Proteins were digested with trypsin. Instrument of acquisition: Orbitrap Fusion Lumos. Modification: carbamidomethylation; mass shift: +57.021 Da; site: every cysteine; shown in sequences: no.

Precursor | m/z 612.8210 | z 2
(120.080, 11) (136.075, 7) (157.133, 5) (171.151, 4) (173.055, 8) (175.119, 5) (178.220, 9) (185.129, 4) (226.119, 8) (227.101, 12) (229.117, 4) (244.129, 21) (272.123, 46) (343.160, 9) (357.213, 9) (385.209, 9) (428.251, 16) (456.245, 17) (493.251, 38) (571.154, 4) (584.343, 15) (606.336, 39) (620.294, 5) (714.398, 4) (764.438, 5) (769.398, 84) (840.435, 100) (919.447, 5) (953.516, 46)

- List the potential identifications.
    N(deam)GVLAYIGNFR (confidence 0.98)

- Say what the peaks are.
  120.08 Imm-F, 136.08 Imm-Y, 157.13 internal-LA-CO, 173.06 b2+, 175.12 y1+, 185.13 internal-LA, 244.13 a3+, 272.12 b3+, 357.21 a4+, 385.21 b4+, 428.25 a5+, 456.25 b5+, 493.25 y4+, 606.34 y5+, 769.40 y6+, 840.44 y7+, 953.52 y8+

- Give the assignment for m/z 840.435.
  m/z 840.435 represents y7+, namely the last 7 residues (AYIGNFR), charge 1+.